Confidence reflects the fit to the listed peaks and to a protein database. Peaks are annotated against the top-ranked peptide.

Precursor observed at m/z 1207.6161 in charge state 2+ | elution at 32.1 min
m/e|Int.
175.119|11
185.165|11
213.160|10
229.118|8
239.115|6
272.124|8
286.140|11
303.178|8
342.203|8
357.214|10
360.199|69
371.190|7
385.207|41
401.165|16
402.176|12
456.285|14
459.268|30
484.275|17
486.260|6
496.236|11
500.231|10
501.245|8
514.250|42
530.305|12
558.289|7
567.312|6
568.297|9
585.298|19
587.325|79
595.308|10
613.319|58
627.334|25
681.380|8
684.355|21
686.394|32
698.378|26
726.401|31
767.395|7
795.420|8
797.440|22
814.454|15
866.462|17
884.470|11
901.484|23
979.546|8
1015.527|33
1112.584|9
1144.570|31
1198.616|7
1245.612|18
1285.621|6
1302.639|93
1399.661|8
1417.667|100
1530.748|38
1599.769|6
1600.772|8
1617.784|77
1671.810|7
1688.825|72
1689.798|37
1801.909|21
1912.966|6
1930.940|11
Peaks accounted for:
y1: 175.119
a2: 185.165
b2: 213.160
int VE: 229.118
int GDV: 272.124
int LGD: 286.140
y3: 303.178
int VEI: 342.203
a4: 357.214
y4: 360.199
b4: 385.207
int GDVE: 401.165
a5: 456.285
y5: 459.268
b5: 484.275
y6: 530.305
y7: 587.325
b6-H2O: 595.308
b6: 613.319
y8: 686.394
b7: 726.401
b8: 797.440
y9: 814.454
b9-H2O: 866.462
b9: 884.470
y10: 901.484
b10-H2O: 979.546
y11: 1015.527
b11: 1112.584
y12: 1144.570
prec-H2O++: 1198.616
y13: 1245.612
y14-NH3: 1285.621
y14: 1302.639
y15-H2O: 1399.661
y15: 1417.667
y16: 1530.748
y17-H2O: 1599.769
b16: 1600.772
y17: 1617.784
y18: 1688.825
y19: 1801.909
y20: 1930.940
Assignment: VLGDVEIASLDGTENSQVGAVGGAR
Estimated probability: 99%
Modifications: none; Intensity explained: 80%; Neutral mass: 2413.218 Da; Order taken from the database: V1-L2, G3-D4, G23-A24

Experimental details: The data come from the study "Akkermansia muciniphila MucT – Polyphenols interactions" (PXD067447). Sample organism: Akkermansia muciniphila ATCC BAA-835. Sample details: strain: MucT (ATCC BAA-835); material: cells; medium: basal medium; treatment: vehicle control; time: 21 h. For digestion, trypsin was used. For these measurements the instrument was Orbitrap Exploris 480 and fragmentation was done by HCD.